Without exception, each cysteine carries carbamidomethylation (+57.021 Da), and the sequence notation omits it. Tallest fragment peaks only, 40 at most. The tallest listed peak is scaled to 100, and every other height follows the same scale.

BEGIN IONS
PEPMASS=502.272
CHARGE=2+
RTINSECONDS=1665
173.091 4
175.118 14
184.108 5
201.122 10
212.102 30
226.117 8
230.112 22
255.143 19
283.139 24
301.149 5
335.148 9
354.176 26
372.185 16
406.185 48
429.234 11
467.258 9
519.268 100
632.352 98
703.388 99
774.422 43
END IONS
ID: AGTAAILACR, very strong
Mods: only the fixed ones
Molecular formula: C41H74N14O13S
Monoisotopic mass: 1002.5280 Da
Cleavages seen: 7 of 9
Neutral mass: 1002.529 Da
Stretches of unproven order: A1-T3
Labelled peaks:
519.268 y4
703.388 y6
632.352 y5
406.185 y3
774.422 y7
212.102 b3-18
354.176 b5-18
283.139 b4-18
230.112 b3
372.185 b5
175.118 y1
429.234 y8-18^2
467.258 b6-18
335.148 y2
301.149 b4
173.091 int TA

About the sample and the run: Sample details: organism: Homo sapiens; material: dental calculus (ancient). Proteolysis: trypsin. Acquisition was done on Q Exactive HF.